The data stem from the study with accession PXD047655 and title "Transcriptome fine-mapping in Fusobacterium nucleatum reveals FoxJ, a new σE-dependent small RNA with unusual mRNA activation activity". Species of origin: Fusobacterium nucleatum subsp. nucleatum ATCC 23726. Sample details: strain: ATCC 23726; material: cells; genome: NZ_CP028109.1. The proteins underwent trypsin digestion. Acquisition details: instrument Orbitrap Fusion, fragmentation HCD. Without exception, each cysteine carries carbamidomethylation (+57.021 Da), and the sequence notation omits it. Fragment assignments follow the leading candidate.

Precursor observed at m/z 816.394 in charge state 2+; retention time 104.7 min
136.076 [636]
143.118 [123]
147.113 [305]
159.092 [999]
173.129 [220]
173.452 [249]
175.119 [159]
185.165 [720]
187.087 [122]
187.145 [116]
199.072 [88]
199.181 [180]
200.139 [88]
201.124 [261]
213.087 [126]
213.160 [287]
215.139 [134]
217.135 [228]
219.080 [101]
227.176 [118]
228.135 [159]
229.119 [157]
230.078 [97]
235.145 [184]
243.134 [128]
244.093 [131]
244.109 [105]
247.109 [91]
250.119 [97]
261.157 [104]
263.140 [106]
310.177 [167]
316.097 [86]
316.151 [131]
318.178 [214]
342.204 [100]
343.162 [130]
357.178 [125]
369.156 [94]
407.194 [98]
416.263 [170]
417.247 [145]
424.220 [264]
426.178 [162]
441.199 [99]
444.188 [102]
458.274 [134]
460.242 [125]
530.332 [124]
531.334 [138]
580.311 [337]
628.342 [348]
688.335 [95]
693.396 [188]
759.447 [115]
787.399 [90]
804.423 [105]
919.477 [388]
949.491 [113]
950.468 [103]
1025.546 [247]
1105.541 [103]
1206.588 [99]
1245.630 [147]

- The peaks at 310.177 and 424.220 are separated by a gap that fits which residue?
  Gap: 114.043 | Match: asparagine (N) | Residue mass: 114.043

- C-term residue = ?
  Lysine, i.e. K.

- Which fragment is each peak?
  y1 147.113, y2 310.177, y3 424.220, y5 580.311, y6 693.396, y9 1025.546, y11 1245.630, b4 444.188, y3-NH3 407.194, y7-NH3 804.423, b3-H2O 369.156, b4-H2O 426.178, imm(Y) 136.076, imm(W) 159.092

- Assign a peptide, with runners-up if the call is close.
  EAWGYGFQLGVNYK
Probability: 99%
Probably co-isolated: ENPDLDLNKDGVIQYVMLTGEPGHPDAVAR [z=4] - y1 175.119, b2 244.093, y4 416.263, y6 628.342, y9 919.477, y11 1105.541, y12 1206.588